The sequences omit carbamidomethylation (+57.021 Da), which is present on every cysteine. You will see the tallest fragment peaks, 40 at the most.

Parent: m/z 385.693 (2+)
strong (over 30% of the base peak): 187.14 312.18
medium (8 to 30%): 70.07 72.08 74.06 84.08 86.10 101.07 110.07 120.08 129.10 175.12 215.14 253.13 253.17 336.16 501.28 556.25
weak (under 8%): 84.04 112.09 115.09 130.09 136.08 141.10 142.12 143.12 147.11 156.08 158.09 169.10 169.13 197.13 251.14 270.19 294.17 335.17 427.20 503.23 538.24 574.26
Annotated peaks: 156.08: y1+, 253.13: y2+, 503.23: y4+, 574.26: y5+, 336.16: y6++, 197.13: b2+, 556.25: y5-H2O+, 169.13: a2+, 70.07: P immonium, 72.08: V immonium, 110.07: H immonium, 136.08: Y immonium
Match: VPAYSPH - almost certain, 98%
Modified residues: none; Elemental formula: C36H51N9O10; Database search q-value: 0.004; From protein: D-lactate dehydrogenase (PBR_0500, D8DT06); Observed mass: 769.371 Da; Order not fixed by the main ion series: Y4-S5

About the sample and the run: The specimen is from Segatella baroniae B14. The sample: strain: B14; material: cells; medium: M2-B. Proteolysis: trypsin. Mass spectrometer: Q Exactive HF. Fragmentation method: HCD.